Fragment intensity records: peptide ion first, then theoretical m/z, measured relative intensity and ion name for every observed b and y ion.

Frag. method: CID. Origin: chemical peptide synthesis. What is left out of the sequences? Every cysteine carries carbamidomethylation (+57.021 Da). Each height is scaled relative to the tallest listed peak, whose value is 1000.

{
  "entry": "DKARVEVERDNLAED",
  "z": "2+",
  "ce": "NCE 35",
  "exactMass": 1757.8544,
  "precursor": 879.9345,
  "mass": [471.27, 542.30, 599.81, 656.83, 699.38, 722.85, 748.89, 758.37, 798.45, 813.42, 822.42, 832.38, 927.49, 961.42, 1060.49, 1083.59, 1189.53, 1198.62, 1288.60],
  "rel": [10, 50, 120, 40, 70, 20, 40, 30, 20, 390, 1000, 60, 60, 10, 60, 10, 10, 20, 30],
  "annotation": ["b(4)", "b(9)++", "b(10)++", "b(11)++", "b(6)", "y(12)++", "b(13)++", "y(13)++", "b(7)", "b(14)++", "y(14)++", "y(7)", "b(8)", "y(8)", "y(9)", "b(9)", "y(10)", "b(10)", "y(11)"]
}

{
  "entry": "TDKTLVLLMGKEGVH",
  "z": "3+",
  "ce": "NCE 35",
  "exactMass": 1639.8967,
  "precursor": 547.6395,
  "mass": [156.08, 156.59, 217.08, 285.16, 312.17, 313.67, 329.69, 345.18, 379.19, 386.23, 435.73, 441.21, 442.78, 446.22, 492.27, 508.30, 536.81, 541.80, 559.31, 569.30, 598.35, 626.33, 648.87, 658.38, 665.38, 693.89, 712.92, 743.42, 757.37, 770.43, 771.46, 870.45, 884.55, 983.53, 1015.59, 1072.61, 1082.60],
  "rel": [80, 20, 90, 60, 100, 170, 10, 80, 320, 70, 180, 120, 140, 140, 270, 100, 40, 220, 70, 150, 490, 1000, 970, 370, 120, 60, 880, 640, 920, 90, 650, 240, 430, 50, 90, 20, 10],
  "annotation": ["y(1)", "y(3)++", "b(2)", "y(5)++", "y(3)", "y(6)++", "b(6)++", "b(3)", "y(7)++", "b(7)++", "y(8)++", "y(4)", "b(8)++", "b(4)", "y(9)++", "b(9)++", "b(10)++", "y(10)++", "b(5)", "y(5)", "y(11)++", "y(6)", "y(12)++", "b(6)", "b(12)++", "b(13)++", "y(13)++", "b(14)++", "y(7)", "y(14)++", "b(7)", "y(8)", "b(8)", "y(9)", "b(9)", "b(10)", "y(10)"]
}

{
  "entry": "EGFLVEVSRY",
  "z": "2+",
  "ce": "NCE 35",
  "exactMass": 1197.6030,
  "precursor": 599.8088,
  "mass": [182.08, 187.07, 334.14, 338.18, 425.21, 433.24, 447.22, 506.78, 509.27, 524.28, 546.29, 653.33, 675.33, 752.39, 774.40, 861.44, 865.48, 1012.55, 1017.54],
  "rel": [60, 10, 120, 100, 400, 20, 90, 30, 380, 290, 250, 1000, 80, 400, 100, 40, 150, 10, 160],
  "annotation": ["y(1)", "b(2)", "b(3)", "y(2)", "y(3)", "y(7)++", "b(4)", "y(8)++", "b(9)++", "y(4)", "b(5)", "y(5)", "b(6)", "y(6)", "b(7)", "b(8)", "y(7)", "y(8)", "b(9)"]
}

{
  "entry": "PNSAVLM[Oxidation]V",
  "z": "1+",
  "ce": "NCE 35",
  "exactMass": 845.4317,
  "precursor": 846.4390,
  "mass": [265.12, 299.14, 370.17, 378.21, 469.24, 477.27, 548.31, 582.32, 635.34, 729.36, 749.39],
  "rel": [90, 210, 260, 250, 800, 130, 70, 1000, 140, 780, 30],
  "annotation": ["y(2)", "b(3)", "b(4)", "y(3)", "b(5)", "y(4)", "y(5)", "b(6)", "y(6)", "b(7)", "y(7)"]
}

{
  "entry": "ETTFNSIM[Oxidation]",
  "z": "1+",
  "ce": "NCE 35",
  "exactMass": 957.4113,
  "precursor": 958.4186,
  "mass": [279.14, 332.15, 366.17, 479.21, 480.21, 593.26, 627.28, 680.29, 728.33, 793.37, 829.38],
  "rel": [67, 22, 133, 67, 600, 378, 556, 289, 556, 1000, 22],
  "annotation": ["y(2)", "b(3)", "y(3)", "b(4)", "y(4)", "b(5)", "y(5)", "b(6)", "y(6)", "b(7)", "y(7)"]
}

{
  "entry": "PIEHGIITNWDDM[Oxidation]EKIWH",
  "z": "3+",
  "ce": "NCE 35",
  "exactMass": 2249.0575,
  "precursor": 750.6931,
  "mass": [324.18, 340.19, 342.16, 430.21, 431.25, 455.24, 477.25, 487.72, 534.27, 545.24, 581.31, 583.34, 638.28, 638.82, 647.35, 695.30, 696.33, 712.38, 760.44, 802.36, 834.37, 859.41, 861.48, 887.42, 898.42, 954.96, 955.95, 974.44, 975.53, 1020.47, 1048.00, 1077.01, 1089.47, 1161.61, 1275.55, 1276.63, 1391.66, 1490.64, 1603.72],
  "rel": [67, 67, 147, 80, 13, 120, 107, 200, 67, 53, 40, 120, 173, 107, 227, 107, 53, 53, 187, 227, 67, 200, 67, 586, 133, 440, 653, 147, 267, 533, 1000, 67, 187, 67, 40, 133, 80, 13, 13],
  "annotation": ["b(6)++", "b(3)", "y(2)", "y(6)++", "b(8)++", "y(3)", "b(4)", "y(7)++", "b(5)", "y(8)++", "b(10)++", "y(4)", "y(9)++", "b(11)++", "b(6)", "y(10)++", "b(12)++", "y(5)", "b(7)", "y(12)++", "b(14)++", "y(6)", "b(8)", "y(14)++", "b(15)++", "b(16)++", "y(15)++", "y(7)", "b(9)", "y(16)++", "b(17)++", "y(17)++", "y(8)", "b(10)", "y(9)", "b(11)", "b(12)", "y(11)", "y(12)"]
}

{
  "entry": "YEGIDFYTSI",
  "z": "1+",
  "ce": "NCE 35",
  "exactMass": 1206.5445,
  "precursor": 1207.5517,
  "mass": [350.13, 463.22, 483.24, 578.25, 630.31, 725.31, 745.34, 858.42, 888.38, 915.45, 989.43, 1044.49, 1076.46],
  "rel": [30, 10, 70, 220, 90, 400, 90, 120, 1000, 180, 740, 30, 660],
  "annotation": ["b(3)", "b(4)", "y(4)", "b(5)", "y(5)", "b(6)", "y(6)", "y(7)", "b(7)", "y(8)", "b(8)", "y(9)", "b(9)"]
}

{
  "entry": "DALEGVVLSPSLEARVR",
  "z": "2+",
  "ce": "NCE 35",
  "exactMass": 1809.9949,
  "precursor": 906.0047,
  "mass": [464.27, 486.22, 501.33, 507.79, 564.33, 585.29, 613.86, 684.36, 691.91, 756.43, 797.44, 812.97, 830.48, 848.49, 884.47, 927.54, 1014.57, 1127.65, 1226.72, 1537.82, 1636.89],
  "rel": [20, 20, 70, 20, 20, 40, 40, 30, 310, 30, 10, 30, 20, 1000, 30, 80, 70, 60, 50, 10, 30],
  "annotation": ["y(8)++", "b(5)", "y(4)", "y(9)++", "y(10)++", "b(6)", "y(11)++", "b(7)", "y(13)++", "y(14)++", "b(8)", "y(15)++", "y(7)", "y(16)++", "b(9)", "y(8)", "y(9)", "y(10)", "y(11)", "b(15)", "b(16)"]
}

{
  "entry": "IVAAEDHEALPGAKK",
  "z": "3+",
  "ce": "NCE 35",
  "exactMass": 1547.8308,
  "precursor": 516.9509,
  "mass": [213.16, 250.66, 284.20, 468.72, 475.77, 500.32, 533.29, 597.81, 633.33, 668.85, 718.38, 936.44, 1049.53],
  "rel": [120, 20, 10, 10, 20, 50, 10, 30, 90, 1000, 130, 10, 10],
  "annotation": ["b(2)", "y(5)++", "b(3)", "b(9)++", "y(9)++", "y(5)", "y(10)++", "y(11)++", "y(12)++", "y(13)++", "y(14)++", "b(9)", "b(10)"]
}

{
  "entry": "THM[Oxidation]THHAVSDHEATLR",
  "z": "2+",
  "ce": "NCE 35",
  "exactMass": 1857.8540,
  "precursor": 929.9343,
  "mass": [460.29, 686.84, 726.39, 761.31, 786.34, 810.88, 832.35, 841.42, 1027.52, 1098.55, 1133.48, 1235.61, 1372.67, 1399.58, 1473.72, 1620.75],
  "rel": [87, 43, 1000, 87, 87, 348, 174, 87, 261, 304, 435, 304, 87, 43, 87, 87],
  "annotation": ["y(4)", "y(12)++", "y(6)", "b(6)", "b(14)++", "y(14)++", "b(7)", "y(7)", "y(9)", "y(10)", "b(10)", "y(11)", "y(12)", "b(12)", "y(13)", "y(14)"]
}

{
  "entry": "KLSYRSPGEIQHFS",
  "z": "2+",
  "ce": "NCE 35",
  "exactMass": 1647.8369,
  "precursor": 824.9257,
  "mass": [390.18, 501.24, 518.24, 630.34, 631.32, 648.38, 698.87, 704.34, 735.41, 760.36, 772.40, 817.38, 889.49, 914.44, 1001.47, 1018.53, 1131.62, 1157.57, 1259.67, 1320.63, 1407.67],
  "rel": [70, 20, 10, 30, 60, 40, 550, 90, 60, 50, 1000, 90, 10, 50, 40, 110, 110, 10, 170, 10, 20],
  "annotation": ["y(3)", "y(9)++", "y(4)", "b(11)++", "y(5)", "b(5)", "b(12)++", "y(12)++", "b(6)", "y(6)", "b(13)++", "y(7)", "b(8)", "y(8)", "y(9)", "b(9)", "b(10)", "y(10)", "b(11)", "y(11)", "y(12)"]
}

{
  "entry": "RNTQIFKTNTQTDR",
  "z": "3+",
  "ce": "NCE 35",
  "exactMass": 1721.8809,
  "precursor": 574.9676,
  "mass": [175.12, 250.63, 260.13, 271.15, 290.15, 310.65, 367.68, 372.20, 380.71, 391.19, 418.20, 444.76, 482.25, 495.28, 500.26, 519.25, 552.30, 555.78, 602.83, 612.32, 613.34, 620.30, 666.85, 676.35, 717.38, 726.88, 734.34, 760.41, 774.89, 783.90, 835.39, 888.51, 963.49, 1110.55],
  "rel": [90, 40, 20, 20, 20, 20, 10, 40, 20, 130, 30, 60, 220, 300, 370, 180, 140, 170, 50, 50, 710, 370, 40, 30, 110, 40, 600, 890, 600, 100, 1000, 480, 210, 60],
  "annotation": ["y(1)", "b(4)++", "y(4)++", "b(2)", "y(2)", "y(5)++", "y(6)++", "b(3)", "b(6)++", "y(3)", "y(7)++", "b(7)++", "y(8)++", "b(8)++", "b(4)", "y(4)", "b(9)++", "y(9)++", "b(10)++", "y(10)++", "b(5)", "y(5)", "b(11)++", "y(11)++", "b(12)++", "y(12)++", "y(6)", "b(6)", "b(13)++", "y(13)++", "y(7)", "b(7)", "y(8)", "y(9)"]
}